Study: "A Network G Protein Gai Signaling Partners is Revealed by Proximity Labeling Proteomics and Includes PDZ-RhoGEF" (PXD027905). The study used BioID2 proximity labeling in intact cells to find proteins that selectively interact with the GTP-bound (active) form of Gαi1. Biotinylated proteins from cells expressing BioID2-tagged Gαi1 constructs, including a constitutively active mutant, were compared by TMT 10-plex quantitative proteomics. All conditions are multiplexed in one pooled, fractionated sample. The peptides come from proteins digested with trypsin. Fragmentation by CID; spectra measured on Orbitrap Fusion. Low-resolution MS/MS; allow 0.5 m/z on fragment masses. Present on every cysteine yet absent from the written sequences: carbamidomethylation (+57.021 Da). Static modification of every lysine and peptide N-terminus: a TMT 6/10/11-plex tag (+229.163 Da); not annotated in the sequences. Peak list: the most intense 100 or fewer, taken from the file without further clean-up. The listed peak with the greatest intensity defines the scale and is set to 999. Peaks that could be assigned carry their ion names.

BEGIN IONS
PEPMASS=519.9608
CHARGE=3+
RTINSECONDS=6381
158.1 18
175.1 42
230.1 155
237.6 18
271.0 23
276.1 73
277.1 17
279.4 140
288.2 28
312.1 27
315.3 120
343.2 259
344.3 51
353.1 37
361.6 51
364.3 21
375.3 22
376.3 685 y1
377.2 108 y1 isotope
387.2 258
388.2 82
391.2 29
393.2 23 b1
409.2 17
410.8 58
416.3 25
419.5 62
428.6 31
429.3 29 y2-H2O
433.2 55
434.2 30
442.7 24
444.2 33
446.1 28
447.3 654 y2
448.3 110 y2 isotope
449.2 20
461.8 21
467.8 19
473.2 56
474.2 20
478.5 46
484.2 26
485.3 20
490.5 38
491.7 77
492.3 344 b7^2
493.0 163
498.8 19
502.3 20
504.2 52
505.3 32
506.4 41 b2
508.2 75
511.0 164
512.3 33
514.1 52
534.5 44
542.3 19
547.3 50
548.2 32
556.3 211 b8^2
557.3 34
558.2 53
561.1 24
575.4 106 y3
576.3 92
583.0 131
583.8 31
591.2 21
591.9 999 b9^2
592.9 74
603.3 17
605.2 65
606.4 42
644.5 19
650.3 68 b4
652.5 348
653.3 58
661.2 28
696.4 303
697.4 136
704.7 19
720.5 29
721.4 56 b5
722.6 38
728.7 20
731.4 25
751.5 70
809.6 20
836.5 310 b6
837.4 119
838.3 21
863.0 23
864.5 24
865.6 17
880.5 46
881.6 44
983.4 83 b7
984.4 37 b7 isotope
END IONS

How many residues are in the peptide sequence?
The peptide has 10 residues.

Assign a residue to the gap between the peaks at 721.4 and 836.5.
The residue mass of aspartate (D) is 115.0, which matches the gap of 115.1.

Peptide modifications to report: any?
Negative.

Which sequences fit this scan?
YIGSADFQAK
Confidence: 99%
Other candidates: none close

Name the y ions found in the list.
y1, y2 and y3.